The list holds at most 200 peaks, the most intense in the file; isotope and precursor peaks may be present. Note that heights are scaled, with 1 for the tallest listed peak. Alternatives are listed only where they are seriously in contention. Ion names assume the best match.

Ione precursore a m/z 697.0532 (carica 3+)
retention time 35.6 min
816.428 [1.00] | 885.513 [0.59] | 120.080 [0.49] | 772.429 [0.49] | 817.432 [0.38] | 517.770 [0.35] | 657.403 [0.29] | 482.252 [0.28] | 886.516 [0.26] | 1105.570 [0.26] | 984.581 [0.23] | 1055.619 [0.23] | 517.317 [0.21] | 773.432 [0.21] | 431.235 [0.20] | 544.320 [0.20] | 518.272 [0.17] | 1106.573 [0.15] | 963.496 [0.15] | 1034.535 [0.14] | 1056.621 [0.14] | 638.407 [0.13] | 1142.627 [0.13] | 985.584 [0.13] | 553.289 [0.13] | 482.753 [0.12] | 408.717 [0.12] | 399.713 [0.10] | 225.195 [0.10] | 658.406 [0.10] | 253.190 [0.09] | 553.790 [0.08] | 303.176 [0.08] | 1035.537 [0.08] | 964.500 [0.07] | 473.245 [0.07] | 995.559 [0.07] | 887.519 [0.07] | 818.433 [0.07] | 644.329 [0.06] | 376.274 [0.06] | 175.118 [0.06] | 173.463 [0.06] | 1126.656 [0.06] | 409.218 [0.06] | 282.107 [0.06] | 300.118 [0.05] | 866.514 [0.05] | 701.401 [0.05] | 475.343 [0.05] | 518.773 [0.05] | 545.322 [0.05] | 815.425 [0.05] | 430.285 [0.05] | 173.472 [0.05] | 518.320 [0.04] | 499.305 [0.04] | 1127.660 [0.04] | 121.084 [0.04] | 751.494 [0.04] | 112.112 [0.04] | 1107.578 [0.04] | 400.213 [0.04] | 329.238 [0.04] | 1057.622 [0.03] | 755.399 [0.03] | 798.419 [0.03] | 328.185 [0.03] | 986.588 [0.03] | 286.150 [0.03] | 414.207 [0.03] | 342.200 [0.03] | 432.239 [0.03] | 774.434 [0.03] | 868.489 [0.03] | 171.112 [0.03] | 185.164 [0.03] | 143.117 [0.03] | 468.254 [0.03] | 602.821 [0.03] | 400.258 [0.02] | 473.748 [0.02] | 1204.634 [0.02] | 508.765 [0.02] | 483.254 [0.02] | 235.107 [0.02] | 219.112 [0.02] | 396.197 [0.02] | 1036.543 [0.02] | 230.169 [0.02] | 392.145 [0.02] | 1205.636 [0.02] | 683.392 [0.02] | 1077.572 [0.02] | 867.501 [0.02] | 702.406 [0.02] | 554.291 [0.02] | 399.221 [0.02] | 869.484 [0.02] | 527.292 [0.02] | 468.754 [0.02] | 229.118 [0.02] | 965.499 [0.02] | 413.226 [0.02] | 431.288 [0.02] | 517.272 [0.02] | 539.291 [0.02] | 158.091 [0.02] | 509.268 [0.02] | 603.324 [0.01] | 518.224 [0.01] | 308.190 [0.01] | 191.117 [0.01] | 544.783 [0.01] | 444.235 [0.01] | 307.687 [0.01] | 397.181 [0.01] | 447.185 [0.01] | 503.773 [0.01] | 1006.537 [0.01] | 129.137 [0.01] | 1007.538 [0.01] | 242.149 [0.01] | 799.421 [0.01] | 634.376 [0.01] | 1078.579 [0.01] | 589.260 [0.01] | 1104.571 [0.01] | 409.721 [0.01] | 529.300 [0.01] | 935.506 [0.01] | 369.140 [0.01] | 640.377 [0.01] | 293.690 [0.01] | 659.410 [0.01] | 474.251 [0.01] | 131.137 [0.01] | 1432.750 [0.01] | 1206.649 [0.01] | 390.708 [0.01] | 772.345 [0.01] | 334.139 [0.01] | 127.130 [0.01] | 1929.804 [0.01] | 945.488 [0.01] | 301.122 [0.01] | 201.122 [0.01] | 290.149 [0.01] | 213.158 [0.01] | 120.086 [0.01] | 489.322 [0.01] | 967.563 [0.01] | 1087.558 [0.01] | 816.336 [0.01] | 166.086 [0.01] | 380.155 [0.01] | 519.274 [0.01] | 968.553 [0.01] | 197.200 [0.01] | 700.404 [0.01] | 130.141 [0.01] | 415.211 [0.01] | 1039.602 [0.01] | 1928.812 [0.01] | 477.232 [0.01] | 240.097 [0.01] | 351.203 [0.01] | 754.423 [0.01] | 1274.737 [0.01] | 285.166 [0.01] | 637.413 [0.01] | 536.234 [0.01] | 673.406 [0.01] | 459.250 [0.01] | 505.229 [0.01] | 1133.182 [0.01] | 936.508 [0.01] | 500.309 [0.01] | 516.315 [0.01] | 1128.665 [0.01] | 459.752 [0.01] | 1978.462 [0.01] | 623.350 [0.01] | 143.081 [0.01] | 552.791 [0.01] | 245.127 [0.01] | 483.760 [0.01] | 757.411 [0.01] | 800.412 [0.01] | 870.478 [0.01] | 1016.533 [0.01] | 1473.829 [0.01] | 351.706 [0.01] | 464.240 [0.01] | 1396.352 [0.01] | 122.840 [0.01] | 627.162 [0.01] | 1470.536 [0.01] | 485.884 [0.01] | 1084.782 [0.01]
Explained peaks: 120.080 is imm F, 121.084 is imm F 13C, 127.130 is reporter, 129.137 is reporter, 130.141 is reporter, 131.137 is reporter, 143.081 is internal AA, 143.117 is internal AV-CO, 158.091 is y(1)-NH3+, 171.112 is internal AV, 175.118 is y(1)+, 185.164 is internal VL-CO, 191.117 is internal FA-CO, 201.122 is internal LD-CO, 213.158 is internal VL, 219.112 is internal FA, 229.118 is internal LD, 230.169 is whole tag, 242.149 is internal LQ, 282.107 is internal PSD-H2O, 285.166 is y(2)-H2O+, 286.150 is y(2)-NH3+, 290.149 is internal FAA, 300.118 is internal PSD, 301.122 is internal PSD 13C, 303.176 is y(2)+, 328.185 is internal VLD, 329.238 is b(1)+, 334.139 is internal DFA, 342.200 is internal LDL, 399.221 is internal AVLD, 413.226 is y(3)-H2O+, 414.207 is y(3)-NH3+, 415.211 is y(3)-NH3+ 13C, 430.285 is b(2)+, 431.235 is y(3)+, 431.288 is b(2)+ 13C, 432.239 is y(3)+ 13C, 447.185 is internal PSDF, 489.322 is a(3)+, 499.305 is b(3)-H2O+, 500.309 is b(3)-H2O+ 13C, 517.317 is b(3)+, 518.224 is internal PSDFA, 527.292 is y(4)-NH3+, 544.320 is y(4)+, 545.322 is y(4)+ 13C, 589.260 is internal PSDFAA, 640.377 is y(5)-NH3+, 657.403 is y(5)+, 658.406 is y(5)+ 13C, 659.410 is y(5)+ 13C2, 673.406 is a(5)+, 683.392 is b(5)-H2O+, 701.401 is b(5)+, 702.406 is b(5)+ 13C, 754.423 is y(6)-H2O+, 755.399 is y(6)-NH3+, 772.429 is y(6)+, 773.432 is y(6)+ 13C, 774.434 is y(6)+ 13C2, 798.419 is b(6)-H2O+, 799.421 is b(6)-H2O+ 13C, 816.428 is b(6)+, 817.432 is b(6)+ 13C, 818.433 is b(6)+ 13C2, 867.501 is y(7)-H2O+, 868.489 is y(7)-NH3+, 885.513 is y(7)+, 886.516 is y(7)+ 13C, 887.519 is y(7)+ 13C2, 935.506 is a(7)+, 936.508 is a(7)+ 13C, 945.488 is b(7)-H2O+, 963.496 is b(7)+, 964.500 is b(7)+ 13C, 965.499 is b(7)+ 13C2, 967.563 is y(8)-NH3+, 984.581 is y(8)+, 985.584 is y(8)+ 13C, 986.588 is y(8)+ 13C2, 1006.537 is a(8)+, 1007.538 is a(8)+ 13C, 1034.535 is b(8)+, 1035.537 is b(8)+ 13C, 1036.543 is b(8)+ 13C2, 1055.619 is y(9)+, 1056.621 is y(9)+ 13C, 1057.622 is y(9)+ 13C2, 1077.572 is a(9)+, 1078.579 is a(9)+ 13C, 1087.558 is b(9)-H2O+, 1105.570 is b(9)+, 1106.573 is b(9)+ 13C, 1107.578 is b(9)+ 13C2, 1126.656 is y(10)+, 1127.660 is y(10)+ 13C, 1128.665 is y(10)+ 13C2, 1204.634 is b(10)+, 1205.636 is b(10)+ 13C, 1206.649 is b(10)+ 13C2, 1432.750 is b(12)+
Interpretation: [TMT6plex]-VTSPSDFAAVLDLLQQR [99%]
Elemental formula: C90[13C]4H154N23[15N]O29
Mass error: -1.9 ppm
Share of listed intensity explained: 70%
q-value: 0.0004
Protein: NADP-dependent oxidoreductase domain-containing protein (CTHT_0042070, G0SAF3)
Precursor neutral mass: 2088.138 Da

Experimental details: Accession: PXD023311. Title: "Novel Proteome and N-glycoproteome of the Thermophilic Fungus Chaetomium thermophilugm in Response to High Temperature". The material is from Thermochaetoides thermophila. Recorded for this sample: strain: CGMCC 3.17990; material: mycelium; medium: CCM medium; time: 3 days growth; temperature: 30, 50 and 55 °C mixed in one TMT set; fraction: 2. Proteins were digested with trypsin. Which instrument and fragmentation? Q Exactive Plus and HCD.